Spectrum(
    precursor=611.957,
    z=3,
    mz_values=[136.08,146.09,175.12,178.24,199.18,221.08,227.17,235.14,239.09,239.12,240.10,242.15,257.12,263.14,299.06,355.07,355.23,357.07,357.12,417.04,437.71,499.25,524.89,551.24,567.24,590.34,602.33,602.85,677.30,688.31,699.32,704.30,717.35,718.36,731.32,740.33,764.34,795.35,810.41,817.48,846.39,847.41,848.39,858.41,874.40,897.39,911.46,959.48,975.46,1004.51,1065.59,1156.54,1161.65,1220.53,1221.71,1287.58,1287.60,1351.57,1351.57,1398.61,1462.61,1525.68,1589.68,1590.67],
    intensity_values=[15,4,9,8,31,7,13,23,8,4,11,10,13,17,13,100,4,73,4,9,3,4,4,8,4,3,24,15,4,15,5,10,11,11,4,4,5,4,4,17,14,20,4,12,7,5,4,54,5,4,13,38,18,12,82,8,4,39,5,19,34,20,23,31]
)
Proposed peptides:
* ILQQMGGMTGLHNM(+15.99)MR, low, 55%
* ILQQMGGMTGLHNMM(+15.99)R, very low, 35%
* ILQQMGGM(+15.99)TGLHNMMR, very low, 5%
Ion assignments (first sequence): y1+ at 175.12; a2+ at 199.18; b2+ at 227.17; b3+ at 355.23; y7++ at 437.71; y4+ at 567.24; y5+ at 704.30; y13-H2O++ at 731.32; y13++ at 740.33; y14-H2O++ at 795.35; y7+ at 874.40; y8-CH4SO+ at 911.46; y8+ at 975.46; y11-CH4SO+ at 1156.54; y11+ at 1220.53; y12-CH4SO+ at 1287.58; y12+ at 1351.57; y13-NH3+ at 1462.61; y14-H2O+ at 1589.68; y14-NH3+ at 1590.67

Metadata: The study covers Spodoptera frugiperda and Trichoplusia ni. Sample details: strain: High Five; material: cells; extract: tryptic peptides, high pH reversed-phase prefractionated; method: MaxQuant Andromeda peak list, HCD FTMS. Digestion enzyme: trypsin. Fragment m/z values are singly charged equivalents where a charge could be assigned, and as recorded otherwise.